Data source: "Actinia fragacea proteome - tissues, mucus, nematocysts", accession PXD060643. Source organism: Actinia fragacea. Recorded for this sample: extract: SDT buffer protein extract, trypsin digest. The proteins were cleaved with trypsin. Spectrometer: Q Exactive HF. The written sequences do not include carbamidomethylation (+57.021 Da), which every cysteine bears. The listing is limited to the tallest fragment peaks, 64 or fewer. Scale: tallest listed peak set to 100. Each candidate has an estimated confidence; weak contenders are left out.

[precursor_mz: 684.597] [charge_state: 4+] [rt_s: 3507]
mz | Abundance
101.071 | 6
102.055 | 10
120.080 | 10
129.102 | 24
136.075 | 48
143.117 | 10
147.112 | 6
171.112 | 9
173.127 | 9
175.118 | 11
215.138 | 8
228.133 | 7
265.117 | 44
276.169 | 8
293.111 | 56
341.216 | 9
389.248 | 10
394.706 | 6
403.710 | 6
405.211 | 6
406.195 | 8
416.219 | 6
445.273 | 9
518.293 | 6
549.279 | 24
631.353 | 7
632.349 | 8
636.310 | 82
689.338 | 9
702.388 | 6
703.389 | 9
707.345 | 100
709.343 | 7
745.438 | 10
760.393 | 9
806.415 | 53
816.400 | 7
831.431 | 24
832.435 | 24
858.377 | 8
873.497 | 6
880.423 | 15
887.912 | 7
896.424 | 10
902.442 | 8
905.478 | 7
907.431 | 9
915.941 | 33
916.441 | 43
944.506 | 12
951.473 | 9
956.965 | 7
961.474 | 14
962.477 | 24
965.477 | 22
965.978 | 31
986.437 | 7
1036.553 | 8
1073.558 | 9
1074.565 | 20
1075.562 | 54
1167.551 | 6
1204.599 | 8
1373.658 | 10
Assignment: FKELNQALQDADKEEAVVASCTLR (99%)
Modifications: only the fixed ones; Elemental formula: C116H191N33O41S; Explained intensity: 60%; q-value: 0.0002; Protein: Death-associated protein kinase 3-like (LOC116288077, A0A6P8H5A6)
Fragment assignments: 175.118 y1 | 389.248 y3 | 549.279 y4 | 636.310 y5 | 707.345 y6 | 806.415 y7 | 403.710 y7 2+ | 905.478 y8 | 896.424 y16 2+ | 276.169 b2 | 405.211 b3 | 518.293 b4 | 760.393 b6 | 831.431 b7 | 416.219 b7 2+ | 944.506 b8 | 1373.658 b12 | 880.423 b15 2+ | 915.941 b16 2+ | 965.477 b17 2+ | 689.338 y6-H2O | 394.706 y7-H2O 2+ | 887.912 y16-NH3 2+ | 907.431 b16-NH3 2+ | 956.965 b17-NH3 2+ | 143.117 int AV-CO | 171.112 int AV | 215.138 int TL | 228.133 int LN | 341.216 int AVVA | 101.071 Q immonium | 102.055 E immonium | 120.080 F immonium | 832.435 b7 isotope | 916.441 b16 2+ isotope | 965.978 b17 2+ isotope
Another precursor seems to contribute: YELEEAWANLK [z=2] - 147.112 y1 | 293.111 b2 | 406.195 b3 | 445.273 y4 | 631.353 y5 | 702.388 y6 | 1073.558 y9